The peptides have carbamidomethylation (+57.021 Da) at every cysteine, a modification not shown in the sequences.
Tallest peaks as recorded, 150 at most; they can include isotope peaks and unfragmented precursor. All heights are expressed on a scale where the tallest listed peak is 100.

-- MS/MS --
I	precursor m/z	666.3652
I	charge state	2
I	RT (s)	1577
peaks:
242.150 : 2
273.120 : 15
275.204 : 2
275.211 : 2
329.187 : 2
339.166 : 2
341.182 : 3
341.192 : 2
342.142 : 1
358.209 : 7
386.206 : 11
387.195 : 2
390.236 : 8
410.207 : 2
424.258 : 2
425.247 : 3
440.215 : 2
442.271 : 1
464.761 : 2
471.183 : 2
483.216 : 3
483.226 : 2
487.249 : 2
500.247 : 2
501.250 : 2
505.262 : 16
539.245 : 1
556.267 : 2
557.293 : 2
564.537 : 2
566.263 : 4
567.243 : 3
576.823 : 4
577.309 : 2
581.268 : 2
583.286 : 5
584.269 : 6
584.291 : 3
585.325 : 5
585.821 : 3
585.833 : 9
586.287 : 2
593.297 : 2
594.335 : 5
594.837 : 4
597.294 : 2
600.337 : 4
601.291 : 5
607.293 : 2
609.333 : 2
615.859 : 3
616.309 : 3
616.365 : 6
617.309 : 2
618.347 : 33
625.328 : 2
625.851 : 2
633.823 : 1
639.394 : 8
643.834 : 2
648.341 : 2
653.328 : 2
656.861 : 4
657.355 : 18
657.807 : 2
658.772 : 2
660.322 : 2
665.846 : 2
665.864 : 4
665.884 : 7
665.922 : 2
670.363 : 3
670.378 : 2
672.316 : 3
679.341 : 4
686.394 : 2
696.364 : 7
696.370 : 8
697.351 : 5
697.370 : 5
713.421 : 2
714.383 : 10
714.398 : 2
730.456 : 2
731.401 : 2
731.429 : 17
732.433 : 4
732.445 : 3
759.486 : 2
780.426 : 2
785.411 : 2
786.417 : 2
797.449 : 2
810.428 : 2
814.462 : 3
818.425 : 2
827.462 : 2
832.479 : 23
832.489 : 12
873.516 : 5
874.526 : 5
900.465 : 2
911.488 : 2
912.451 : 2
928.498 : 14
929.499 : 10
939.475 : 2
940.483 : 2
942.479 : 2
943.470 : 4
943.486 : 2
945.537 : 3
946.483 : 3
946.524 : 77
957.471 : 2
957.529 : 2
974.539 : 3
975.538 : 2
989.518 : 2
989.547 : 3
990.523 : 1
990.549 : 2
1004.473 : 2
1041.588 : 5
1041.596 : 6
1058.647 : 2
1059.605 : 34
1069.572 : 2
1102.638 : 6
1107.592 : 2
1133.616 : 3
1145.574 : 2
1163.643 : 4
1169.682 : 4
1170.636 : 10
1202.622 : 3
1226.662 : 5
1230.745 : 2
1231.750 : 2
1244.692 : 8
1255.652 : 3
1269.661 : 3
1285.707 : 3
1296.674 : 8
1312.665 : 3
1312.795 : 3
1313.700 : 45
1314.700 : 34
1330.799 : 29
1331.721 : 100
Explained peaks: 275.20 = y2 +KK, 390.24 = y3 +N[Deamidated], 505.26 = y4 +D, 618.35 = y5 +I, 731.43 = y6 +I, 832.48 = y7 +T, 946.52 = y8 +N, 1059.61 = y9 +I, 594.34 = y10^2 +Q, 1244.69 = y11 +G, 273.12 = b3 +SGQ, 386.21 = b4 +I, 500.25 = b5 +N, 601.29 = b6 +T, 714.38 = b7 +I, 827.46 = b8 +I, 942.48 = b9 +D, 487.25 = y4-H2O, 600.34 = y5-H2O, 713.42 = y6-H2O, 714.40 = y6-NH3, 814.46 = y7-H2O, 928.50 = y8-H2O, 464.76 = y8-H2O^2, 1041.60 = y9-H2O, 1170.64 = y10-NH3, 585.33 = y10-H2O^2, 585.83 = y10-NH3^2, 1226.66 = y11-H2O, 483.22 = b5-NH3, 583.29 = b6-H2O, 584.27 = b6-NH3, 696.37 = b7-H2O, 697.35 = b7-NH3, 810.43 = b8-NH3, 358.21 = a4, 657.36 = prec-H2O^2, 1331.72 = prec, 242.15 = internal QI, 584.29 = b6-H2O+i, 594.84 = y10^2+i, 697.37 = b7-H2O+i, 732.43 = y6+i, 929.50 = y8-H2O+i, 943.49 = b9+i
Peptide: SGQINTIIDN[Deamidated]KK
Confidence: probable
Precursor mass error: +5.0 ppm; Matched intensity: 57%; Bond coverage: 10 of 11; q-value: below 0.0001; Neutral mass: 1330.716 Da; Stretches of unproven order: none

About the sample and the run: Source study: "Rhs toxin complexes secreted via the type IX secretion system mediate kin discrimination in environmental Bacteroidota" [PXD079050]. Sampled organism(s): Chryseobacterium nematophagum. Sample conditions: material: culture supernatant (secreted proteins); genotype: wild type; time: overnight culture; extract: TCA precipitation. Digested with trypsin. Spectra from timsTOF HT.